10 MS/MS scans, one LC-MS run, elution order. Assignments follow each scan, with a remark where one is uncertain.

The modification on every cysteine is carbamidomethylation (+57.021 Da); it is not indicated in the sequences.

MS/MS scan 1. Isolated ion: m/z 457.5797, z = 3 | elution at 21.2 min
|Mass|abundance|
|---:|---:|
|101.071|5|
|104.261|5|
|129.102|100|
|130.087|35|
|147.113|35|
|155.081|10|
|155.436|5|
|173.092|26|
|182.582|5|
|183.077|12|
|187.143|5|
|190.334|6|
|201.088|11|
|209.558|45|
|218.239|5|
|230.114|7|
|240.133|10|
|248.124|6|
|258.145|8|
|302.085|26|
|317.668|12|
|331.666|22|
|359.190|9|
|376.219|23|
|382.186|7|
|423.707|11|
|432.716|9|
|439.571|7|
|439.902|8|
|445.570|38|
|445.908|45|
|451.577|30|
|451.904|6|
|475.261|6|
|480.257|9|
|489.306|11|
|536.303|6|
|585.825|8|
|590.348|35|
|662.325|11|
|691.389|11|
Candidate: EAVKDHTTITQK
Reliability: 0.99
Peak assignments: 101.07 -> Imm-Q, 129.10 -> y(1)-H2O, 130.09 -> y(1)-NH3, 147.11 -> y(1), 173.09 -> a(2), 183.08 -> b(2)-H2O, 201.09 -> b(2), 230.11 -> int TQ, 258.15 -> y(2)-NH3, 331.67 -> b(6)-H2O++, 359.19 -> y(3)-NH3, 376.22 -> y(3), 382.19 -> b(7)-H2O++, 432.72 -> b(8)-H2O++, 451.58 -> p-H2O+++, 451.90 -> p-NH3+++, 480.26 -> int VKDH, 489.31 -> y(4), 536.30 -> y(9)++, 585.83 -> y(10)++, 590.35 -> y(5), 662.33 -> b(6)-H2O, 691.39 -> y(6)

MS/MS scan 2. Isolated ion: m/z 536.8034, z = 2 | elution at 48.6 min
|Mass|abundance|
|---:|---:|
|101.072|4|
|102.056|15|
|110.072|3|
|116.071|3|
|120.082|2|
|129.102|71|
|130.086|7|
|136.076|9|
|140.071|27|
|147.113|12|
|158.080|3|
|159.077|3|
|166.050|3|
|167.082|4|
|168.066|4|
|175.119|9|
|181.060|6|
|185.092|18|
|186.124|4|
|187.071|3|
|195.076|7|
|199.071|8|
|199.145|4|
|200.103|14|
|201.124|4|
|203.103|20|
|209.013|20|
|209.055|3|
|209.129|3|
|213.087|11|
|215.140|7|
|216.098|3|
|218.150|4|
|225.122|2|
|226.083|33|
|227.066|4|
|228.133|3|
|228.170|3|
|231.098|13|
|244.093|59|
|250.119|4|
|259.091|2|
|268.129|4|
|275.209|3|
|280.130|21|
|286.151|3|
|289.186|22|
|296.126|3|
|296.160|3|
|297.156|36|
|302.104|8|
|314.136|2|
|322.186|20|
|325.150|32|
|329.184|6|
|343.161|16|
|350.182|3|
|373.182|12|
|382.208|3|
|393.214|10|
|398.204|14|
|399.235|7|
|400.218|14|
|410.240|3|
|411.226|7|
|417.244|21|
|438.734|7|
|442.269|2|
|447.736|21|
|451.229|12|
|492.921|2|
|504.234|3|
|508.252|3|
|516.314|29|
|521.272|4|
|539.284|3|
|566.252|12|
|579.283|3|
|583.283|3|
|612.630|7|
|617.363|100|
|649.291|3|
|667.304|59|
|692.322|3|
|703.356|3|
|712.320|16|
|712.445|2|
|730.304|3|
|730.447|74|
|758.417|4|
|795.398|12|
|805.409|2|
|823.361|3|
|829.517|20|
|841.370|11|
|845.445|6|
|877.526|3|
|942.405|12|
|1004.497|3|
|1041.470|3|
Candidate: ENVLTVQAAK
Reliability: 0.99
Peak assignments: 101.07 -> Imm-Q, 102.06 -> a(1), 129.10 -> y(1)-H2O, 130.09 -> y(1)-NH3, 147.11 -> y(1), 200.10 -> int QA, 201.12 -> y(2)-NH3, 215.14 -> int LT, 216.10 -> a(2), 218.15 -> y(2), 226.08 -> b(2)-H2O, 227.07 -> b(2)-NH3, 228.13 -> int VQ, 244.09 -> b(2), 289.19 -> y(3), 325.15 -> b(3)-H2O, 329.18 -> int TVQ, 343.16 -> b(3), 399.24 -> y(4)-H2O, 400.22 -> y(4)-NH3, 417.24 -> y(4), 442.27 -> int LTVQ, 516.31 -> y(5), 539.28 -> b(5)-H2O, 617.36 -> y(6), 730.45 -> y(7), 829.52 -> y(8)

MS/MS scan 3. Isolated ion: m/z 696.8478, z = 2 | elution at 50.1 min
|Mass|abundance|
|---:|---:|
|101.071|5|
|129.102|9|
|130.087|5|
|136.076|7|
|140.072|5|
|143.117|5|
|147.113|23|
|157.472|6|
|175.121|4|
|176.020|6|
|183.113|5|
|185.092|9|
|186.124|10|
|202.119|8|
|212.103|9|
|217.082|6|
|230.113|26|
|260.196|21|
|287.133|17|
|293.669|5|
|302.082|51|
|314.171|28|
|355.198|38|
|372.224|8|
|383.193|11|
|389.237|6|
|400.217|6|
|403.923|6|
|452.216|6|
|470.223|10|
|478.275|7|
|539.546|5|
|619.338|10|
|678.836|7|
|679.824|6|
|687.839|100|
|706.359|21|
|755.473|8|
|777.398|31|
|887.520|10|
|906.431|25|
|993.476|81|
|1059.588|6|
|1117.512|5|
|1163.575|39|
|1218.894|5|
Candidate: QTGLSEASTEELK
Reliability: 0.99
Peak assignments: 101.07 -> a(1), 129.10 -> y(1)-H2O, 130.09 -> y(1)-NH3, 147.11 -> y(1), 202.12 -> a(2), 212.10 -> b(2)-H2O, 217.08 -> int SE, 230.11 -> b(2), 260.20 -> y(2), 287.13 -> b(3), 372.22 -> a(4), 383.19 -> b(4)-NH3, 389.24 -> y(3), 400.22 -> b(4), 470.22 -> b(5)-NH3, 619.34 -> y(5), 687.84 -> p-H2O++, 706.36 -> y(6), 777.40 -> y(7), 906.43 -> y(8), 993.48 -> y(9), 1163.58 -> y(11)

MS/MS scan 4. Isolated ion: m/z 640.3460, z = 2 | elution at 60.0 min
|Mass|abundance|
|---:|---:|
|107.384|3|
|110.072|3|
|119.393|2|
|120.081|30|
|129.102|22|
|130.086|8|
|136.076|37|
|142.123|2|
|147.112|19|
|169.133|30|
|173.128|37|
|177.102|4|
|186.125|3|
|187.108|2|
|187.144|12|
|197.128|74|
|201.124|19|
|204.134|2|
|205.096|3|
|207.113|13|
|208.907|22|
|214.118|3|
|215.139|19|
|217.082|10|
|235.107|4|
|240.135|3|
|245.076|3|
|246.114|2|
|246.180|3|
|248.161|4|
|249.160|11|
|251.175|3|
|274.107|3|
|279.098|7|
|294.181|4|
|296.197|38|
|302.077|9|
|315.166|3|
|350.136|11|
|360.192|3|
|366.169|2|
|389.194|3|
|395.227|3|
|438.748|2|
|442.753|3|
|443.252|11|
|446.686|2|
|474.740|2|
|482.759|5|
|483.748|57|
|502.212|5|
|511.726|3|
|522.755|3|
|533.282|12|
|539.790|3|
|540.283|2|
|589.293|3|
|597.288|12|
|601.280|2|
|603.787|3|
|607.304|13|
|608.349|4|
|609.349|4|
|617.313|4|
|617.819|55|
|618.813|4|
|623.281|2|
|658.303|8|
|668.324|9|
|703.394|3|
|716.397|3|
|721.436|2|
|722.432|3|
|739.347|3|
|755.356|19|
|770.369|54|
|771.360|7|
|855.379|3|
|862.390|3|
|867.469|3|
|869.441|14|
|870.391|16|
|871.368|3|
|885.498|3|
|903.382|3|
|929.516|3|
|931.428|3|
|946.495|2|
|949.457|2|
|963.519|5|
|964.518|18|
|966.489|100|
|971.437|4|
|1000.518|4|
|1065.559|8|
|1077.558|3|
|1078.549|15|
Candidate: LTVPVYSNTTGK
Reliability: 0.99
Peak assignments: 129.10 -> y(1)-H2O, 130.09 -> y(1)-NH3, 136.08 -> Imm-Y, 147.11 -> y(1), 173.13 -> int TV-CO, 186.13 -> y(2)-H2O, 187.11 -> y(2)-NH3, 187.14 -> a(2), 197.13 -> b(2)-H2O, 201.12 -> int TV, 204.13 -> y(2), 215.14 -> b(2), 296.20 -> b(3)-H2O, 360.19 -> int PVY, 474.74 -> y(9)-H2O++, 483.75 -> y(9)++, 533.28 -> y(10)++, 589.29 -> y(6)-H2O, 607.30 -> y(6), 770.37 -> y(7), 869.44 -> y(8), 949.46 -> y(9)-NH3, 966.49 -> y(9), 1065.56 -> y(10)

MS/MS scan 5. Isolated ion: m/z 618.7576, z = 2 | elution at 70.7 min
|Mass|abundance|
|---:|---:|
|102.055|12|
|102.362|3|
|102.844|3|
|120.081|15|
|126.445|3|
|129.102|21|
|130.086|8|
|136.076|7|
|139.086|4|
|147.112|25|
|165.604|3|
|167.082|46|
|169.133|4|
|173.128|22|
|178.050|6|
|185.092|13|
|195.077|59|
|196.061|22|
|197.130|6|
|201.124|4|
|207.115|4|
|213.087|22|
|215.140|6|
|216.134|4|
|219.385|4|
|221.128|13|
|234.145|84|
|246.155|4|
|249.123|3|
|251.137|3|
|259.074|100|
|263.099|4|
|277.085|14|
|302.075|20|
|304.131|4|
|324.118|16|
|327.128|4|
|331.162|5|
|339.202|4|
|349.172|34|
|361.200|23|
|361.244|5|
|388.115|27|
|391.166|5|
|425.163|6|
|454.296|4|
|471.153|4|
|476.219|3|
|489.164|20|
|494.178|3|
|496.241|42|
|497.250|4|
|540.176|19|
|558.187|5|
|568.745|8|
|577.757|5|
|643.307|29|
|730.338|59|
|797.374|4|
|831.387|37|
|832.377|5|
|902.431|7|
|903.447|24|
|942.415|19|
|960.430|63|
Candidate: EM[+15.9949]ETSFFDSK
Reliability: 0.99
Peak assignments: 102.06 -> a(1), 120.08 -> Imm-F, 129.10 -> y(1)-H2O, 130.09 -> y(1)-NH3, 147.11 -> y(1), 213.09 -> b(2)-CH4SO, 216.13 -> y(2)-H2O, 234.15 -> y(2), 259.07 -> b(2)-H2O, 277.09 -> b(2), 331.16 -> y(3)-H2O, 349.17 -> y(3), 388.12 -> b(3)-H2O, 489.16 -> b(4)-H2O, 496.24 -> y(4), 643.31 -> y(5), 730.34 -> y(6), 831.39 -> y(7), 942.42 -> y(8)-H2O, 960.43 -> y(8)

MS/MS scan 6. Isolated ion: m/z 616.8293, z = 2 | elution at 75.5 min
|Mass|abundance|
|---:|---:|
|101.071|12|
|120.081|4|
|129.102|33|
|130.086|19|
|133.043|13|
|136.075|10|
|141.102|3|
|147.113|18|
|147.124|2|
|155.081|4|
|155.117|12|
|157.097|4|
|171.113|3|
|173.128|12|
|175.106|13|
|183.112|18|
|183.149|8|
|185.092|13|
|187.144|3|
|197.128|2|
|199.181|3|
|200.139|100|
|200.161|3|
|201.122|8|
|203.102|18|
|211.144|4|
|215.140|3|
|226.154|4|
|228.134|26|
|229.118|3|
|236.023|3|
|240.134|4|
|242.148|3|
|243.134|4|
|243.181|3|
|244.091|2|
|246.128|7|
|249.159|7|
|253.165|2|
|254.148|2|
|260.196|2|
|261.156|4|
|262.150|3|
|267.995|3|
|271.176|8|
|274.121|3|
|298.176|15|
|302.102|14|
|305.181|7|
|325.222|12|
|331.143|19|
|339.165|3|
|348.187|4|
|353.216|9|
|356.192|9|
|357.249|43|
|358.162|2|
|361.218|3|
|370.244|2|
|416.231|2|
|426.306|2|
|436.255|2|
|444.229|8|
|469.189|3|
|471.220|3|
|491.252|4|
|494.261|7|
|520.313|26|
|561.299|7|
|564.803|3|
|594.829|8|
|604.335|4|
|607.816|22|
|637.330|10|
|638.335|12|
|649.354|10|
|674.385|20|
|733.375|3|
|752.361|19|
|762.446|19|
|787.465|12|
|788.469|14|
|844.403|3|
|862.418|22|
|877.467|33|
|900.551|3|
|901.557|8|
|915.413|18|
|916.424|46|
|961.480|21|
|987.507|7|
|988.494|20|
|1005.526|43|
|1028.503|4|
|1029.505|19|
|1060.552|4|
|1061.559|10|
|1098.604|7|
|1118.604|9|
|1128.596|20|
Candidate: NLQDLEYPIK
Reliability: 0.99
Peak assignments: 101.07 -> Imm-Q, 129.10 -> y(1)-H2O, 130.09 -> y(1)-NH3, 136.08 -> Imm-Y, 147.11 -> y(1), 200.14 -> a(2), 228.13 -> b(2), 260.20 -> y(2), 339.17 -> b(3)-NH3, 356.19 -> b(3), 357.25 -> y(3), 358.16 -> int DLE, 471.22 -> b(4), 494.26 -> y(8)-H2O++, 520.31 -> y(4), 649.35 -> y(5), 762.45 -> y(6), 877.47 -> y(7), 987.51 -> y(8)-H2O, 988.49 -> y(8)-NH3, 1005.53 -> y(8), 1118.60 -> y(9)
Apparently also in the isolation window: TTIYDFEVSR, 2+, precursor 615.80. Ions: 203.10 -> b(2), 262.15 -> y(2), 361.22 -> y(3), 637.33 -> y(5), 752.36 -> y(6), 1028.50 -> y(8)

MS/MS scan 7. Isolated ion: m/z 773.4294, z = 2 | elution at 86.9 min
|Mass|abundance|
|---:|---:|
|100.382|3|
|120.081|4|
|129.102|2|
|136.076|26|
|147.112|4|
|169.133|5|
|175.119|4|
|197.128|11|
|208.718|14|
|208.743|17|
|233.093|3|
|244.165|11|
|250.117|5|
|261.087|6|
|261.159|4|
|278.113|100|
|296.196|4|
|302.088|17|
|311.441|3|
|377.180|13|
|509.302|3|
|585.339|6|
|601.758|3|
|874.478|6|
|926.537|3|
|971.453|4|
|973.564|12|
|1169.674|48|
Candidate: YNVPVVSVTETLPK
Reliability: 0.90
Peak assignments: 129.10 -> y(1)-H2O, 136.08 -> Imm-Y, 147.11 -> y(1), 169.13 -> int VP-CO, 197.13 -> int VP, 244.17 -> y(2), 250.12 -> a(2), 261.09 -> b(2)-NH3, 278.11 -> b(2), 296.20 -> int VPV, 377.18 -> b(3), 585.34 -> y(11)++, 874.48 -> y(8), 973.56 -> y(9), 1169.67 -> y(11)

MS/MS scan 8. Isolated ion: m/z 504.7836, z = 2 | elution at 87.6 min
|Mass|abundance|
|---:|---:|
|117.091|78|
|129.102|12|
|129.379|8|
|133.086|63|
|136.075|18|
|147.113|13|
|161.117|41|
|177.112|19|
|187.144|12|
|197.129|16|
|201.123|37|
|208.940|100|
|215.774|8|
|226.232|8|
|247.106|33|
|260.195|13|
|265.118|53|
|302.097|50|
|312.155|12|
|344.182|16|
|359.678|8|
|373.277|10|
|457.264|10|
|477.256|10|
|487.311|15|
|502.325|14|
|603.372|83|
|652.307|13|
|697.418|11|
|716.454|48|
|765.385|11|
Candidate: EYLTELLK
Reliability: 0.99
Peak assignments: 129.10 -> y(1)-H2O, 136.08 -> Imm-Y, 147.11 -> y(1), 260.20 -> y(2), 265.12 -> a(2), 344.18 -> int LTE, 373.28 -> y(3), 457.26 -> int LTEL, 502.33 -> y(4), 603.37 -> y(5), 716.45 -> y(6)

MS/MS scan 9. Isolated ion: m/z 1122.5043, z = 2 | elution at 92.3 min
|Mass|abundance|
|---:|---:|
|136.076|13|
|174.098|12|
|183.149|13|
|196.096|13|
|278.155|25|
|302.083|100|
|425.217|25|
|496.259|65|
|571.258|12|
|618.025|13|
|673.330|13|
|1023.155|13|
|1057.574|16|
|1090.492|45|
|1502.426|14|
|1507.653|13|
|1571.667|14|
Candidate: LPYGNQADEQDAM[+15.9949]DAIAFMK
Reliability: 0.60
Close rivals: other (0.40)
Peak assignments: 136.08 -> Imm-Y, 183.15 -> a(2), 278.16 -> y(2), 425.22 -> y(3), 496.26 -> y(4), 673.33 -> b(6), 1571.67 -> y(14)

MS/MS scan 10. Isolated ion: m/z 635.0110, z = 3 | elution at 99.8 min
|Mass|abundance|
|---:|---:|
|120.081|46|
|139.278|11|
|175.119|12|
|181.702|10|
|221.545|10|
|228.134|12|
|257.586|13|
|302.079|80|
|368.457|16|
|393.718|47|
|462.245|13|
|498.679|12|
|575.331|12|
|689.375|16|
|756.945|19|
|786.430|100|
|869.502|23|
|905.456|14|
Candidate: IAAYHFTTLVPNLGMVR
Reliability: 0.90
Peak assignments: 120.08 -> Imm-F, 175.12 -> y(1), 228.13 -> int NL, 393.72 -> y(7)++, 462.25 -> y(4), 575.33 -> y(5), 689.38 -> y(6), 786.43 -> y(7), 905.46 -> b(8)

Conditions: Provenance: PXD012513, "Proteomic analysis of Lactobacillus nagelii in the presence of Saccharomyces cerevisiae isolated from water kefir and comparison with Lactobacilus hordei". Sample conditions: organism: Liquorilactobacillus hordei; strain: TMW 1.1822; material: whole culture cells; treatment: none (single culture); time: 10 hour; medium: water kefir medium. Protease for the digest: trypsin. Data were collected with HCD fragmentation on Q Exactive HF.